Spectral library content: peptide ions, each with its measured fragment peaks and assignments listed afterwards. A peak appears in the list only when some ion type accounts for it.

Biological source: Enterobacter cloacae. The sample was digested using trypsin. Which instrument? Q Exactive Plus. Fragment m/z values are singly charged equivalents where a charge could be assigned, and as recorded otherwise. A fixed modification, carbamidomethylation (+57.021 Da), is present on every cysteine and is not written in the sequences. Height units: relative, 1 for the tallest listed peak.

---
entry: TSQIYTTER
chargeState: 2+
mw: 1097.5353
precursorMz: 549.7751
mzs: [84.05, 86.10, 101.07, 102.06, 136.08, 158.09, 161.09, 171.08, 175.12, 189.09, 299.14, 317.15, 405.21, 506.26, 669.32, 782.41, 892.46, 893.44, 910.46]
intensities: [0.26, 0.44, 0.84, 0.08, 0.18, 0.07, 0.19, 0.07, 0.34, 0.12, 0.10, 0.10, 0.09, 0.32, 1.00, 0.60, 0.21, 0.07, 0.24]
ion: ["immonium E-H2O", "immonium L/I", "immonium Q", "immonium E", "immonium Y", "y1-NH3", "a2", "b2-H2O", "y1", "b2", "b3-H2O", "b3", "y3", "y4", "y5", "y6", "y7-H2O", "y7-NH3", "y7"]
Certainty: 0.99

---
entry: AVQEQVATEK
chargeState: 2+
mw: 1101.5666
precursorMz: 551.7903
mzs: [84.04, 84.08, 101.07, 101.11, 102.06, 129.10, 130.09, 143.12, 147.11, 171.11, 228.13, 240.10, 258.11, 258.15, 276.15, 299.17, 377.20, 386.17, 430.23, 448.24, 539.25, 547.31, 658.34, 675.37, 786.39, 804.41, 914.46, 915.44, 932.47]
intensities: [0.14, 0.33, 0.39, 0.04, 0.05, 0.45, 0.11, 1.00, 0.21, 0.34, 0.06, 0.06, 0.09, 0.03, 0.07, 0.11, 0.20, 0.05, 0.07, 0.37, 0.03, 0.20, 0.11, 0.22, 0.10, 0.41, 0.67, 0.27, 0.41]
ion: ["immonium E-H2O", "immonium K-NH3", "immonium Q", "immonium K", "immonium E", "y1-H2O", "y1-NH3", "a2", "y1", "b2", "internal VQ", "internal QE-H2O", "internal QE", "y2-H2O", "y2", "b3", "y3", "internal QEQ", "y4-H2O", "y4", "b5-NH3", "y5", "y6-NH3", "y6", "y7-H2O", "y7", "y8-H2O", "y8-NH3", "y8"]
Certainty: 0.99

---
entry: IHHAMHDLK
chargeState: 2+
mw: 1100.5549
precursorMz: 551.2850
mzs: [84.08, 86.10, 110.07, 129.10, 130.09, 147.11, 223.16, 251.15, 260.20, 426.21, 478.23, 485.75, 494.74, 512.28, 714.36, 842.37, 851.42]
intensities: [0.24, 0.27, 0.69, 0.25, 0.14, 0.35, 0.24, 0.91, 0.48, 0.13, 0.09, 0.17, 0.23, 0.09, 0.33, 0.81, 1.00]
ion: ["immonium K-NH3", "immonium L/I", "immonium H", "y1-H2O", "y1-NH3", "y1", "a2", "b2", "y2", "y7++", "b8++", "y8-H2O++", "y8++", "y4", "y6", "b7", "y7"]
Certainty: 0.99

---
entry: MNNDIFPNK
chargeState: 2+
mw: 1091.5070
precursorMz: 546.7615
mzs: [84.08, 86.10, 104.05, 120.08, 129.10, 130.09, 147.11, 229.06, 246.09, 261.16, 343.16, 358.21, 475.16, 505.28, 618.37, 733.39, 847.44, 961.48]
intensities: [0.38, 0.78, 0.84, 0.58, 0.45, 0.10, 0.18, 0.10, 0.17, 0.20, 0.10, 1.00, 0.08, 0.38, 0.09, 0.12, 0.19, 0.11]
ion: ["immonium K-NH3", "immonium L/I", "immonium M", "immonium F", "y1-H2O", "y1-NH3", "y1", "b2-NH3", "b2", "y2", "internal NDI", "y3", "b4", "y4", "y5", "y6", "y7", "y8"]
Certainty: 0.99